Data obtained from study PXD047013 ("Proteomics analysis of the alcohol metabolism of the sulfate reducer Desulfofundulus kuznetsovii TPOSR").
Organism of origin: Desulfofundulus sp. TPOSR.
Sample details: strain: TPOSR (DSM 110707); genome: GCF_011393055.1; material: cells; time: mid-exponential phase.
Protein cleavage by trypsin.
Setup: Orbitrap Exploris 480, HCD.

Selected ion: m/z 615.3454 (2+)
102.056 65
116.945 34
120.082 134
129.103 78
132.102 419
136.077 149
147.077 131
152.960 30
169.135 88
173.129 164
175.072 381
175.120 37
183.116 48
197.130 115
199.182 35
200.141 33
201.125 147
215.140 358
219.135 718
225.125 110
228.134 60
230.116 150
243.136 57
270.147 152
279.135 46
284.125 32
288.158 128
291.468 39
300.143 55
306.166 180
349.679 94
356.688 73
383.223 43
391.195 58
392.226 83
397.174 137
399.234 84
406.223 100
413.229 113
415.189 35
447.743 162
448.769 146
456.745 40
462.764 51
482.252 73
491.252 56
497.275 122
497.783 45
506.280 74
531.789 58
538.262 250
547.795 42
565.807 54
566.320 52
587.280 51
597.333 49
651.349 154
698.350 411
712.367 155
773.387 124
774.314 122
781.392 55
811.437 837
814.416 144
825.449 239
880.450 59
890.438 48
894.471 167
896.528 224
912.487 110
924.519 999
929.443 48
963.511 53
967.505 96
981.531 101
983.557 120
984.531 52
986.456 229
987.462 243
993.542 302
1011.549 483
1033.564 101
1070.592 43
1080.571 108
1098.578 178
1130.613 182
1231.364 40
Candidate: VPTREDLLSSL (secure)
PTMs: none | Elemental formula: C53H92N14O19 | Calculated mass: 1228.6663 Da | Precursor mass error: +8.1 ppm | Backbone bonds with an ion: 7 of 10 | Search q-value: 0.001 | Protein match: N-methylhydantoinase A/oxoprolinase/acetone carboxylase, beta subunit (SAMN02745219_00450, A0A1M6BMS4) | Position in protein: 28-38 | Observed mass: 1228.676 Da | Termini: one end was not made by the enzyme | Order taken from the database: T3-D6
Fragment assignments: 102.06 -> imm(E), 132.10 -> y_1, 147.08 -> SS-CO internal, 169.14 -> a_2, 175.07 -> SS internal, 197.13 -> b_2, 201.13 -> y_2-H2O, 219.14 -> y_2, 288.16 -> y_3-H2O, 306.17 -> y_3, 349.68 -> b_6 2+, 406.22 -> b_7 2+, 462.76 -> b_8 2+, 497.28 -> b_9-H2O 2+, 506.28 -> b_9 2+, 565.81 -> y_10 2+, 698.35 -> b_6, 712.37 -> PTREDL internal, 811.44 -> b_7, 896.53 -> a_8, 924.52 -> b_8, 983.56 -> a_9, 993.54 -> b_9-H2O, 1011.55 -> b_9, 1033.56 -> y_9, 1070.59 -> a_10, 1080.57 -> b_10-H2O, 1098.58 -> b_10, 1130.61 -> y_10